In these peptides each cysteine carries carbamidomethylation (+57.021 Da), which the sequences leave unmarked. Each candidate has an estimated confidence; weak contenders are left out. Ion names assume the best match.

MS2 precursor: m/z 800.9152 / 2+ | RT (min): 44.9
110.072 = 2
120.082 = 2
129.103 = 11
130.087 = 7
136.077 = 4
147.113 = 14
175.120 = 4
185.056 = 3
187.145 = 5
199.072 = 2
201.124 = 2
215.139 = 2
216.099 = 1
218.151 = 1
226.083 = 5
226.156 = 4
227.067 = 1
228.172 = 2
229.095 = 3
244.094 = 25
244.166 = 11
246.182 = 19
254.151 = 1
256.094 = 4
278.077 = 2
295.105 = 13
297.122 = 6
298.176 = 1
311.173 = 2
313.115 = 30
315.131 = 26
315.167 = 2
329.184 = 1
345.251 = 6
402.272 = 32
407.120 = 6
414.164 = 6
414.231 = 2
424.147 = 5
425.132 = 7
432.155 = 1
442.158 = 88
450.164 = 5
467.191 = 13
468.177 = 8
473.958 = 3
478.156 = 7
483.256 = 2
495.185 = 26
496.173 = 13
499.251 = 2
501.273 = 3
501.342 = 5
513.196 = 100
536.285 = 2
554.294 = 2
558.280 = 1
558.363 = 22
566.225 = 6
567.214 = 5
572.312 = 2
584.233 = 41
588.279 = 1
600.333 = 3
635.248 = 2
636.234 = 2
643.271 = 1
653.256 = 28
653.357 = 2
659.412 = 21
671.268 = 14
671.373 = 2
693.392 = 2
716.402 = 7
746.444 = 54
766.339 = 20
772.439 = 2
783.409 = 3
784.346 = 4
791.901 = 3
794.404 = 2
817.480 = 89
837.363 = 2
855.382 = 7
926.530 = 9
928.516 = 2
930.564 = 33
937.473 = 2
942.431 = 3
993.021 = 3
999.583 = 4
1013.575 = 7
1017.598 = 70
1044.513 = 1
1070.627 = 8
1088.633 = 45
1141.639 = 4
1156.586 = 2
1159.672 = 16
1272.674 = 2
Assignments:
- 147.11: y1
- 246.18: y2
- 345.25: y3
- 402.27: y4
- 501.34: y5
- 558.36: y6
- 659.41: y7
- 746.44: y8
- 817.48: y9
- 930.56: y10
- 1017.60: y11
- 1088.63: y12
- 1159.67: y13
- 199.07: b2
- 313.12: b3
- 442.16: b4
- 513.20: b5
- 584.23: b6
- 671.27: b7
- 784.35: b8
- 855.38: b9
- 129.10: y1-H2O
- 130.09: y1-NH3
- 228.17: y2-H2O
- 999.58: y11-H2O
- 1070.63: y12-H2O
- 295.11: b3-H2O
- 424.15: b4-H2O
- 425.13: b4-NH3
- 495.19: b5-H2O
- 496.17: b5-NH3
- 566.23: b6-H2O
- 653.26: b7-H2O
- 766.34: b8-H2O
- 414.16: a4
- 643.27: a7
- 201.12: SL internal
- 216.10: NE-CO internal
- 226.08: NE-H2O internal
- 244.09: NE internal
- 297.12: NEA-H2O internal
- 315.13: NEA internal
- 315.17: TGVG internal
Best candidate: [-17.0265]-QSNEAASLASTGVGVVK
Confidence: 0.99
Mods: cyclisation to pyroglutamate on the N-terminus; Mass error: +3.4 ppm; From protein: Solute carrier family 2, facilitated glucose transporter member 12 (SLC2A12, Q8TD20); Protein's organism: Homo sapiens; Residues the ladder does not order: Q1-S2

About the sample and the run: Sample source (organism): Homo sapiens. The fragments were produced by HCD.